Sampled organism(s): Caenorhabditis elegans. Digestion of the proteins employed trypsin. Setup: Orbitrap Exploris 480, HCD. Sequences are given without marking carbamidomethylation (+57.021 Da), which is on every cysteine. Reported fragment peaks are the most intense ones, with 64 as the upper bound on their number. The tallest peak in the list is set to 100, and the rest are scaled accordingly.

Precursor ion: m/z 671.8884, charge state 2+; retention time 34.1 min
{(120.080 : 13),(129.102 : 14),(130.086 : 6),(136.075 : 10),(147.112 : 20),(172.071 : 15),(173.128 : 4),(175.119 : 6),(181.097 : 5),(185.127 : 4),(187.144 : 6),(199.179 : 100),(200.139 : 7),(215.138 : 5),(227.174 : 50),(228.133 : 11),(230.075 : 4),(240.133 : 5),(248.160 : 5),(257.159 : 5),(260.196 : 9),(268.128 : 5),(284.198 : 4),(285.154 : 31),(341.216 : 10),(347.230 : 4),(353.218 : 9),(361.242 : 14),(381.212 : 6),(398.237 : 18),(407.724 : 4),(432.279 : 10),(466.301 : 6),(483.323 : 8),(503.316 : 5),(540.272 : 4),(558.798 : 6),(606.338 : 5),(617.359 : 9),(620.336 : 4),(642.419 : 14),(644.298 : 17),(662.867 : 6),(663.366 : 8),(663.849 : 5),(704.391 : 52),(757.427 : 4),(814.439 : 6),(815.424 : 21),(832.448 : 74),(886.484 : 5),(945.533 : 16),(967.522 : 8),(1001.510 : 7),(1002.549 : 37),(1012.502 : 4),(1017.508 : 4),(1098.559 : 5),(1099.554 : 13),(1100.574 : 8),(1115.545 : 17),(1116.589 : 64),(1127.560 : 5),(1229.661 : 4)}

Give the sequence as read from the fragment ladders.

With m/z 671.8884 and charge 2+, the precursor has a neutral mass of 1341.762 Da.

y ions read from the C-terminal end; the starting point is water plus a proton (19.018):
y1 147.112: +128.094 = K
y2 260.196: +113.084 = L/I
y3 361.242: +101.046 = T
y4 432.279: +71.037 = A
y5 503.316: +71.037 = A
y6 617.359: +114.043 = N
y7 704.391: +87.032 = S
y8 832.448: +128.057 = Q
y9 945.533: +113.085 = L/I
y10 1002.549: +57.016 = G
y11 1116.589: +114.040 = N
Step from the last y ion to MH+: 226.18 = tentatively L/I + L/I

With a proton (1.007) as the starting point, the b ladder from the N-terminus reads:
b2 227.174: +226.167 = tentatively L/I + L/I
b3 341.216: +114.042 = N
b4 398.237: +57.021 = G

The steps fix <226.167>NGLQSNAATLK, where a mass stands for residues that they leave open. I and L are not distinguished.

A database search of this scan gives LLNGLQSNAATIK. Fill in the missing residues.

226.167: LL, 226.168 by calculation
Peptide mass: 1341.762 Da (calculated).

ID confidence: confident
Identified fragments:
  129.102 y1-H2O
  130.086 y1-NH3
  147.112 y1
  172.071 NG internal
  187.144 TI-CO internal
  199.179 a2
  200.139 LN-CO internal
  215.138 TI internal
  227.174 b2
  228.133 LN internal
  260.196 y2
  285.154 LNG internal
  341.216 b3
  361.242 y3
  381.212 b4-NH3
  398.237 b4
  407.724 y8-H2O++
  432.279 y4
  503.316 y5
  558.798 y11++
  606.338 y12-H2O++
  617.359 y6
  663.366 p-NH3++
  704.391 y7
  814.439 y8-H2O
  815.424 y8-NH3
  832.448 y8
  945.533 y9
  1002.549 y10
  1116.589 y11